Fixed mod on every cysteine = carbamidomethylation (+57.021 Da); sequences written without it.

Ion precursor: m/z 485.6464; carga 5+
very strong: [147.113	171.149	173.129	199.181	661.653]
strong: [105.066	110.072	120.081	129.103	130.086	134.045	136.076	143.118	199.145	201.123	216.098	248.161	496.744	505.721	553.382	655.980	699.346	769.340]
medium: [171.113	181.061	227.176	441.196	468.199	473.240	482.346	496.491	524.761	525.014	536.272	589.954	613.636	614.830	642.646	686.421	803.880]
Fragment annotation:
immonium H: 110.072
immonium F: 120.081
y1-H2O: 129.103
y1-NH3: 130.086
y1: 147.113
b2: 216.098
y2: 248.161
y14+++: 589.954
y15+++: 613.636
y16+++: 642.646
y17+++: 661.653
y18+++: 699.346
Call: SQLLGSAHEVQRFHRDADETK
Posterior probability: 90%
Calculated mass: 2423.1942 Da | From protein: Spectrin alpha chain, non-erythrocytic 1 (SPTAN1, Q13813) | Order not fixed by the main ion series: S1-Q2, H8-E19

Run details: This one is from Homo sapiens. Sample conditions: method: Q Exactive, LC-MS/MS. Digestion protease: trypsin. Ion dissociation was performed by HCD.